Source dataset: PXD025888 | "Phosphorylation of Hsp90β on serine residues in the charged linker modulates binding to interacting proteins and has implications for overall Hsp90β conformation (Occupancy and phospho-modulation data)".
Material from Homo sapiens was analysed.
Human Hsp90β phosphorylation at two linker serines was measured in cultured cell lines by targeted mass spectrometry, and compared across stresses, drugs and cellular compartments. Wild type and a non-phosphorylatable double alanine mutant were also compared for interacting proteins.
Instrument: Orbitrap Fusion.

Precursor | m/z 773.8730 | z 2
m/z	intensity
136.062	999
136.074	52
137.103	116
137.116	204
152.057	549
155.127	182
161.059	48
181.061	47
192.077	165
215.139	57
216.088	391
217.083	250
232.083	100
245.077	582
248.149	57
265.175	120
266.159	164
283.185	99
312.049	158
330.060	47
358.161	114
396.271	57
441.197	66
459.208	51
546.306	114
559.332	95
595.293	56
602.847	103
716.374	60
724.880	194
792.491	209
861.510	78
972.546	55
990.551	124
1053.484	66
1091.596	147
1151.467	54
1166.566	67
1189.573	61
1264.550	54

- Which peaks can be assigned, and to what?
  155.127 = y1 +K(+8.01), 283.185 = y2 +Q, 396.271 = y3 +I, 559.332 = y4 +Y, 792.491 = y6 +PK(+8.01), 1189.573 = y9 +TES(+79.97), 595.293 = y9(2+), 245.077 = b2 +DE, 358.161 = b3 +L, 459.208 = b4 +T, 1151.467 = b9, 1264.550 = b10 +I, 137.116 = y1-H2O, 265.175 = y2-H2O, 266.159 = y2-NH3, 861.510 = y7-H3PO4, 990.551 = y8-H3PO4, 1091.596 = y9-H3PO4, 546.306 = y9-H3PO4(2+), 602.847 = y10-H3PO4(2+), 441.197 = b4-H2O, 1053.484 = b9-H3PO4, 1166.566 = b10-H3PO4, 217.083 = a2, 724.880 = prec-H3PO4(2+), 215.139 = internal LT, 136.074 = immonium Y

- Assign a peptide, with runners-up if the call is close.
    DELTES(+79.97)PK(+8.01)YIQK(+8.01) - 99%

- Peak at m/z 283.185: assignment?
  The identity of the m/z 283.185 peak is y2: the last 2 residues (QK), charge 1+.